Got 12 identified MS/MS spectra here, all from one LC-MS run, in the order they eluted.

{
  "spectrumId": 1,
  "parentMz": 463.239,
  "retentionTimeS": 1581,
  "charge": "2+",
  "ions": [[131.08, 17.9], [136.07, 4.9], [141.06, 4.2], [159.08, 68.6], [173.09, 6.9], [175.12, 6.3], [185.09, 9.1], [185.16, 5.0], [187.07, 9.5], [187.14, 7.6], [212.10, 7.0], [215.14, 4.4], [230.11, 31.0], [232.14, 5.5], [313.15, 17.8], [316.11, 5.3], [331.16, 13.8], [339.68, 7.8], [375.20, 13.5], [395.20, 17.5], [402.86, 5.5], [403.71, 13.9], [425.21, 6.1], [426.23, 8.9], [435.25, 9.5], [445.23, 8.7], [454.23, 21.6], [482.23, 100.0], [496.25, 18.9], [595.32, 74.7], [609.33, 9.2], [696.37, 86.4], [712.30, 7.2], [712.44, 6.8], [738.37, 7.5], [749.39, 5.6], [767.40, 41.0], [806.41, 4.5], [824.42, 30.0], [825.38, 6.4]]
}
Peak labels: y1 175.12, y2 232.14, y3 395.20, y4 482.23, y5 595.32, y6 696.37, y7 767.40, y8 824.42, b2 159.08, b3 230.11, b4 331.16, y6-H2O 2+ 339.68, y7-H2O 749.39, y7-H2O 2+ 375.20, y8-H2O 806.41, y8-H2O 2+ 403.71, b2-H2O 141.06, b3-H2O 212.10, b4-H2O 313.15, b5-H2O 426.23, a2 131.08, precursor-H2O 2+ 454.23, internal-AT 173.09, internal-TL-CO 187.14, internal-TL 215.14, immonium Y 136.07
Peptide: TGATLSYGR, very strong
Calculated monoisotopic mass: 924.4665 Da | Share of listed intensity explained: 84% | Measured neutral mass: 924.463 Da
Apparently also in the isolation window: ADEIASYR, 2+, precursor 462.72. Ions: b2 187.07, b3 316.11, y3 425.21, y4 496.25, y5 609.33

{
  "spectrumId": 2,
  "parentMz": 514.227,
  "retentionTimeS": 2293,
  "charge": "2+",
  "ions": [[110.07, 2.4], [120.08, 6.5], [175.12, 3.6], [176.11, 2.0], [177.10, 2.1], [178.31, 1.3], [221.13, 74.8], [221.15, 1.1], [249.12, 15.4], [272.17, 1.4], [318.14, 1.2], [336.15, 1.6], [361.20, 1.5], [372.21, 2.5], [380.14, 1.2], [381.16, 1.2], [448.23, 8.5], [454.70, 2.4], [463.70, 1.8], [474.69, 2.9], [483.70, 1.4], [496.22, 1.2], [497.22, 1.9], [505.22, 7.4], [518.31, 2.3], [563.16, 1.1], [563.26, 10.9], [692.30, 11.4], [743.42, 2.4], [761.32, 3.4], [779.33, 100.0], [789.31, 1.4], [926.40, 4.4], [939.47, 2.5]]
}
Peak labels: y1 175.12, y2 361.20, y3 448.23, y4 563.26, y5 692.30, y6 779.33, y7 926.40, y7 2+ 463.70, b2 249.12, b3 336.15, y6-H2O 761.32, y6-H2O 2+ 381.16, y7-H2O 2+ 454.70, b3-H2O 318.14, a2 221.13, precursor-H2O 2+ 505.22, immonium F 120.08
Peptide: TFSEDSWR, very strong
Calculated monoisotopic mass: 1026.4407 Da | Share of listed intensity explained: 89% | Measured neutral mass: 1026.439 Da

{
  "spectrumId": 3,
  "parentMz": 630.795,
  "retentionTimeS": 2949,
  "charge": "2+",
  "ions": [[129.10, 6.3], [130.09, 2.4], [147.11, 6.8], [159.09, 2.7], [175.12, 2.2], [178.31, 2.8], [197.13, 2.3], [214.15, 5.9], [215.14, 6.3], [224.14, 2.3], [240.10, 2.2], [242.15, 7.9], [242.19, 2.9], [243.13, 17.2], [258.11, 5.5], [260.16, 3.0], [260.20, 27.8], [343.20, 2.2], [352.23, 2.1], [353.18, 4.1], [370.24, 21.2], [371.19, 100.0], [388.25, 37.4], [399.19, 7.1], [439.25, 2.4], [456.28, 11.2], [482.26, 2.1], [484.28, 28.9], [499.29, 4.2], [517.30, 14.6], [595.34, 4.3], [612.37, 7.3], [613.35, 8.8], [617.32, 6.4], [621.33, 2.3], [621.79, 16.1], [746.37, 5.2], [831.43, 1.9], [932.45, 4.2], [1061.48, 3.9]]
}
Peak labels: y1 175.12, y5 617.32, y6 746.37, y7 932.45, y8 1061.48, precursor-H2O 2+ 621.79, immonium W 159.09
Peptide: QAEWEAELER, strong
Calculated monoisotopic mass: 1259.5782 Da | Share of listed intensity explained: 10% | Measured neutral mass: 1259.575 Da

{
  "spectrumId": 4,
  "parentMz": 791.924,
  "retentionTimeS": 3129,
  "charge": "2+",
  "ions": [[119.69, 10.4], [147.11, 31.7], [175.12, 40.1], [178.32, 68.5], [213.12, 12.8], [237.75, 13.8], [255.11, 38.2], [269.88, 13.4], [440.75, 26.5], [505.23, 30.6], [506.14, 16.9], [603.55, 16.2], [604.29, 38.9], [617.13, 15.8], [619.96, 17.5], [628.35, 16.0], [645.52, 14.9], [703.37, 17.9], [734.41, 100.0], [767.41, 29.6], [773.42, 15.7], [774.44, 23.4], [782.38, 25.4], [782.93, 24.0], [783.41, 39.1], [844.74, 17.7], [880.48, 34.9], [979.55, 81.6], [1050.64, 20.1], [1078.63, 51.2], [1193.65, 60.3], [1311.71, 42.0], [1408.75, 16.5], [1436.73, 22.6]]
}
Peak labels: y1 147.11, y4 505.23, y5 604.29, y6 703.37, y12 1311.71, y13 2+ 734.41, b7 767.41, b8 880.48, b8 2+ 440.75, b9 979.55, b10 1078.63, b11 1193.65, b13 1436.73, b2-NH3 255.11, precursor-H2O 2+ 782.93, precursor-NH3 2+ 783.41
Peptide: DRPEAVVLVVDNEK, very strong
Calculated monoisotopic mass: 1581.8362 Da | Share of listed intensity explained: 64% | Measured neutral mass: 1581.833 Da

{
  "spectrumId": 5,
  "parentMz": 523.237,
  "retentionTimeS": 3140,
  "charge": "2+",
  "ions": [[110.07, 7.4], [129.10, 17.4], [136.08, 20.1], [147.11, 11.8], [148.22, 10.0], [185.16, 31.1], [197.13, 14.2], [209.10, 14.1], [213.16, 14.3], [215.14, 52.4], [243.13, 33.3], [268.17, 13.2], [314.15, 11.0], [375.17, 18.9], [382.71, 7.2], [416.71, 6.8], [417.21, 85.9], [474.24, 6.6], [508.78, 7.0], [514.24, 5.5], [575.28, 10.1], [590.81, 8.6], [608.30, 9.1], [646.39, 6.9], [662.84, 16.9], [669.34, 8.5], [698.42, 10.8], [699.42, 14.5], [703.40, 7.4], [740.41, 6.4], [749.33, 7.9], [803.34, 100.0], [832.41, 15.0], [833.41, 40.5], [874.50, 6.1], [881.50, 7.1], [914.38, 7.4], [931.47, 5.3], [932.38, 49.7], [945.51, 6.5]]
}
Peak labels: y1 147.11, y2 375.17, y4 575.28, y5 803.34, y6 932.38, b2 243.13, y1-H2O 129.10, y6-H2O 914.38, a2 215.14, precursor-H2O 2+ 514.24
Peptide: LEC[Nethylmaleimide]TVC[Nethylmaleimide]K, very strong
Calculated monoisotopic mass: 1044.4620 Da | Share of listed intensity explained: 42% | Measured neutral mass: 1044.459 Da

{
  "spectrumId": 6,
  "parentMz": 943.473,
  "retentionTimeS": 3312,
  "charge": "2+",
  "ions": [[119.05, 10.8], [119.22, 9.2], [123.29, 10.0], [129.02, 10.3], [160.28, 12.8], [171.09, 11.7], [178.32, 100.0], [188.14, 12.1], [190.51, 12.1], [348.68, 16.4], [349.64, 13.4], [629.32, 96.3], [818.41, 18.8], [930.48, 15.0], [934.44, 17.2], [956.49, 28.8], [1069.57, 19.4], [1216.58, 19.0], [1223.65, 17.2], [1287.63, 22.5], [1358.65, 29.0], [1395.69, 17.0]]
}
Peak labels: y5 629.32, y9 956.49, y10 1069.57, y11 1216.58, y12 1287.63, b10 930.48
Peptide: AQGGLTAAM[Oxidation]LANAAPQEQK, strong
Calculated monoisotopic mass: 1884.9364 Da | Share of listed intensity explained: 39% | Measured neutral mass: 1884.931 Da

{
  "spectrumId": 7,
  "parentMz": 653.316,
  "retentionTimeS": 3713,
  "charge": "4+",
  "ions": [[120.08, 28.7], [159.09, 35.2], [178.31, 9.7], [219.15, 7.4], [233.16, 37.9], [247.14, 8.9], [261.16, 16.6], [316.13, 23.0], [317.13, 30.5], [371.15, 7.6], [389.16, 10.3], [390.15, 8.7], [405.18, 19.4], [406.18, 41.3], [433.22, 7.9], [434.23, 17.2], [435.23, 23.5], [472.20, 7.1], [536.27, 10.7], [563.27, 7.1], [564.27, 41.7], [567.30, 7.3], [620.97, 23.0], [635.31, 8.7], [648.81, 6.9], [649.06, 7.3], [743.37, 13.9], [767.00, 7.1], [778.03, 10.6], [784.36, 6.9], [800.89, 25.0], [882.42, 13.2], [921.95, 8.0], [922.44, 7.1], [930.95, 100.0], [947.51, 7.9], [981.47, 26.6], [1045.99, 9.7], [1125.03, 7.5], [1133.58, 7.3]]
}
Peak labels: y11 3+ 434.23, y13 2+ 743.37, y14 2+ 800.89, y15 2+ 882.42, y16 2+ 930.95, y16 3+ 620.97, y17 2+ 981.47, y18 2+ 1045.99, y20 2+ 1125.03, b2 261.16, y16-H2O 2+ 921.95, y16-NH3 2+ 922.44, a2 233.16, precursor-H2O 4+ 648.81, precursor-NH3 4+ 649.06, immonium F 120.08
Peptide: IFTGTETPYDANIIRDHADEFGK, strong
Calculated monoisotopic mass: 2609.2398 Da | Share of listed intensity explained: 49% | Measured neutral mass: 2609.235 Da

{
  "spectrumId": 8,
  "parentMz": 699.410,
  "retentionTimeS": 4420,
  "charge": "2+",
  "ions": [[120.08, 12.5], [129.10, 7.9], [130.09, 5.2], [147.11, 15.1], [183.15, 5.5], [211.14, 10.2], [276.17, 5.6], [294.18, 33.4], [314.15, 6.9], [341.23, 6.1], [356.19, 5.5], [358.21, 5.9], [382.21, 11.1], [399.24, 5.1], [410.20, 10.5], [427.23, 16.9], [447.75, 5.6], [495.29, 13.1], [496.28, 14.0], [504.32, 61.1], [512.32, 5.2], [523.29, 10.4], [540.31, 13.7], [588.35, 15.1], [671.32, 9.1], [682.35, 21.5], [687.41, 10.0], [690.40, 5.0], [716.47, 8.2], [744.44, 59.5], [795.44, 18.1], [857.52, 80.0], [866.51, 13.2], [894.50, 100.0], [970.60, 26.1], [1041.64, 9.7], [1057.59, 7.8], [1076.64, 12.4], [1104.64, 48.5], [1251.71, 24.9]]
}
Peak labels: y1 147.11, y2 294.18, y4 504.32, y6 716.47, y9 1057.59, b3 341.23, b6 682.35, b7 795.44, b8 894.50, b8 2+ 447.75, b9 2+ 496.28, b10 1104.64, b11 1251.71, y1-H2O 129.10, y1-NH3 130.09, y2-H2O 276.17, a8 866.51, a10 1076.64, precursor-H2O 2+ 690.40, internal-PL-CO 183.15, internal-PL 211.14, internal-PLF 358.21, immonium F 120.08
Peptide: LARPEDLVPLFK, very strong
Calculated monoisotopic mass: 1396.8078 Da | Share of listed intensity explained: 59% | Measured neutral mass: 1396.805 Da
Apparently also in the isolation window: LGANAILGVSIAAAR, 2+, precursor 698.92. Ions: b4 356.19, b5 427.23, b6 540.31, y6 588.35, y7 687.41, y8 744.44, y9 857.52, y10 970.60, y11 1041.64

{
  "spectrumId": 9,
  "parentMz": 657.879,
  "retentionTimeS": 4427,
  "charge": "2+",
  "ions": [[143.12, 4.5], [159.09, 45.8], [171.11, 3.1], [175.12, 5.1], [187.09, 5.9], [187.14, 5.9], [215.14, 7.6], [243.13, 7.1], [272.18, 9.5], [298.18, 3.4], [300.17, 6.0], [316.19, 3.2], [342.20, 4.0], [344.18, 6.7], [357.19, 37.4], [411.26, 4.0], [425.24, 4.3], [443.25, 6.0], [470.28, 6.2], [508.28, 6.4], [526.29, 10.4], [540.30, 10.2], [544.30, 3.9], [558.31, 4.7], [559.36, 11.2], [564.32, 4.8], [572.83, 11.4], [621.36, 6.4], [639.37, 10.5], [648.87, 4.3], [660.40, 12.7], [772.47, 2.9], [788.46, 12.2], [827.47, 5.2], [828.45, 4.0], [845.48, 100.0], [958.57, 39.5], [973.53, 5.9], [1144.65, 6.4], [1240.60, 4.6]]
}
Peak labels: y1 175.12, y5 559.36, y6 660.40, y7 788.46, y8 845.48, y9 958.57, y10 1144.65, y10 2+ 572.83, b2 171.11, b3 357.19, b4 470.28, y8-H2O 827.47, y8-NH3 828.45, y10-NH3 2+ 564.32, a2 143.12, precursor-H2O 2+ 648.87, internal-TL-CO 187.14, internal-TL 215.14, internal-LW-CO 272.18, internal-LW 300.17, immonium W 159.09
Peptide: GLWLGQTGTLIR, very strong
Calculated monoisotopic mass: 1313.7456 Da | Share of listed intensity explained: 76% | Measured neutral mass: 1313.743 Da

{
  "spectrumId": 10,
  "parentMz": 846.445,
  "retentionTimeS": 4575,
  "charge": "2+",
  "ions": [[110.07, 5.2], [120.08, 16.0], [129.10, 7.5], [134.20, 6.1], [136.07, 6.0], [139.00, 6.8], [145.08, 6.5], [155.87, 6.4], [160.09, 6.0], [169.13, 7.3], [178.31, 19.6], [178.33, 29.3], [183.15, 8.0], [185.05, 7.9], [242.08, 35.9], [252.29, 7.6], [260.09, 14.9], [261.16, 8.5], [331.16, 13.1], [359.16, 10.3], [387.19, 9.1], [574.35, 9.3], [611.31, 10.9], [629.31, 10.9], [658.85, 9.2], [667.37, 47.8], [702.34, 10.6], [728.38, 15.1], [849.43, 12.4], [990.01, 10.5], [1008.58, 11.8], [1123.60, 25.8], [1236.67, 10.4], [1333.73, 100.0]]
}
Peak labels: y5 574.35, y9 1008.58, y10 1123.60, y11 1236.67, y12 1333.73, y12 2+ 667.37, b3 260.09, b4 359.16, y1-H2O 129.10, y12-NH3 2+ 658.85, b2-H2O 185.05, b3-H2O 242.08, a4 331.16, immonium Y 136.07
Peptide: DSGVPLDGYTINTLVK, strong
Calculated monoisotopic mass: 1690.8778 Da | Share of listed intensity explained: 59% | Measured neutral mass: 1690.875 Da

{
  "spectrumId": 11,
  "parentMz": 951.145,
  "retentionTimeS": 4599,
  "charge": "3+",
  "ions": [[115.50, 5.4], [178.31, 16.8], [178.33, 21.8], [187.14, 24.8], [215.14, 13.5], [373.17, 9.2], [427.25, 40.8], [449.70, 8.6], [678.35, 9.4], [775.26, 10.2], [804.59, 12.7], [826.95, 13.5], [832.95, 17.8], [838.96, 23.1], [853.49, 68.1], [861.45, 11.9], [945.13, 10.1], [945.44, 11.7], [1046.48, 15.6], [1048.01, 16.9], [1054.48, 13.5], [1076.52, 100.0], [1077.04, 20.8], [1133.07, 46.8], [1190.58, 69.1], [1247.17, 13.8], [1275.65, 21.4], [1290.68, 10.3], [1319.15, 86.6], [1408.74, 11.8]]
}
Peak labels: y8 853.49, y8 2+ 427.25, y19 2+ 1048.01, y20 2+ 1076.52, y21 2+ 1133.07, y22 2+ 1190.58, y25 2+ 1319.15, b2 215.14, a2 187.14, internal-SGLD 373.17
Peptide: TLSGLDLGDEEERPMAANVPPLGLSNR, strong
Calculated monoisotopic mass: 2850.4182 Da | Share of listed intensity explained: 63% | Measured neutral mass: 2850.413 Da

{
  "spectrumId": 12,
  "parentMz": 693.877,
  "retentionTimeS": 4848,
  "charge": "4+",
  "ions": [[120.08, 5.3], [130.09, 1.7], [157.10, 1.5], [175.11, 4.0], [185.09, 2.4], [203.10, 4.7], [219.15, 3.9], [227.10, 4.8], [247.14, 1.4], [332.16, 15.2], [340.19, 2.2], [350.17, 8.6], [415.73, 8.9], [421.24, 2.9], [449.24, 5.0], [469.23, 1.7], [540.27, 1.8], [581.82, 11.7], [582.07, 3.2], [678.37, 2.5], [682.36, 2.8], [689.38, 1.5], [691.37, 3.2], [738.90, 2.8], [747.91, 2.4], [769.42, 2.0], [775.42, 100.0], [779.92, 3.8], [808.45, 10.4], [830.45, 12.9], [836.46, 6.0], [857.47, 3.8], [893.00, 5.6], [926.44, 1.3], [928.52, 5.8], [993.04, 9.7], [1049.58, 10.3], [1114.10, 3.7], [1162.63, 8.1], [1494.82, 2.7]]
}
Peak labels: y8 830.45, y8 2+ 415.73, y15 2+ 779.92, y16 2+ 836.46, y17 2+ 893.00, y18 2+ 928.52, y19 2+ 993.04, y20 2+ 1049.58, y21 2+ 1114.10, y22 2+ 1162.63, y22 3+ 775.42, y23 3+ 808.45, y24 3+ 857.47, b2 203.10, b3 350.17, b4 449.24, y1-NH3 130.09, b2-H2O 185.09, b3-H2O 332.16, b14-NH3 2+ 769.42, a2 175.11, a4 421.24, precursor-H2O 4+ 689.38, internal-FV-CO 219.15, internal-PE 227.10, internal-FV 247.14, internal-PEI 340.19, internal-PEIE 469.23, internal-PEIEA 540.27, immonium F 120.08
Peptide: TTFVPEIEAILSRPSSTIPSASQGRK, strong
Calculated monoisotopic mass: 2771.4818 Da | Share of listed intensity explained: 88% | Measured neutral mass: 2771.479 Da

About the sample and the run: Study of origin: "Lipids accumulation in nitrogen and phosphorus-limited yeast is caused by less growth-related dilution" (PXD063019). Species listed for the study: Yarrowia lipolytica and Rhodotorula toruloides. Digestion of the proteins employed trypsin. Fragmentation technique: HCD.